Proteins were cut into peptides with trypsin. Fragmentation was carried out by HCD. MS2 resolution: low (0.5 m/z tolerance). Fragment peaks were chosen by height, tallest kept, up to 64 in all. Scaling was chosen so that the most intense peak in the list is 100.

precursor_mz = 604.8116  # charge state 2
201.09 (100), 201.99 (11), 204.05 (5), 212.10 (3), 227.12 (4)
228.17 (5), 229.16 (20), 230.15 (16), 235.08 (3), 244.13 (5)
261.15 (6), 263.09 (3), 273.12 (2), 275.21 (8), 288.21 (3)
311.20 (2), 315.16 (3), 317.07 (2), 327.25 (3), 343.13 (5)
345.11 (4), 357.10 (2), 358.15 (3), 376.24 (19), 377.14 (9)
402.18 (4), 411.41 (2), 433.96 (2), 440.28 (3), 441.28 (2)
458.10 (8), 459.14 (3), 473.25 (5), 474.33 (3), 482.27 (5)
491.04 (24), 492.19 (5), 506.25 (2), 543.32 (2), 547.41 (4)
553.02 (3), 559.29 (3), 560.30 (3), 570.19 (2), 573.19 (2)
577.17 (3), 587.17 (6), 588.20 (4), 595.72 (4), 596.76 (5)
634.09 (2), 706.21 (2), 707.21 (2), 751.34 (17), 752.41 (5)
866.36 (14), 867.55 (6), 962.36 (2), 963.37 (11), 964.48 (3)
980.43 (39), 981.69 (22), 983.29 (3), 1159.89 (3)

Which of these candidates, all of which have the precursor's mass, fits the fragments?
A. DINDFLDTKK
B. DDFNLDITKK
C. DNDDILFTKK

A, DINDFLDTKK. b and y ions matched to peaks: 11 for A, 4 for B and 6 for C.

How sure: confident
Fragment assignments:
a2 201.09
b2 229.16
y2 275.21
a3 315.16
b3 343.13
y3-H2O 358.15
y3 376.24
b4 458.10
b4 isotope 459.14
y4-H2O 473.25
y4 or y8++ 491.04
a5 577.17
b5-H2O 587.17
precursor-H2O++ 595.72
y6 751.34
y6 isotope 752.41
y7 866.36
y7 isotope 867.55
y8-H2O 962.36
y8-NH3 963.37
y8-NH3 isotope 964.48
y8 980.43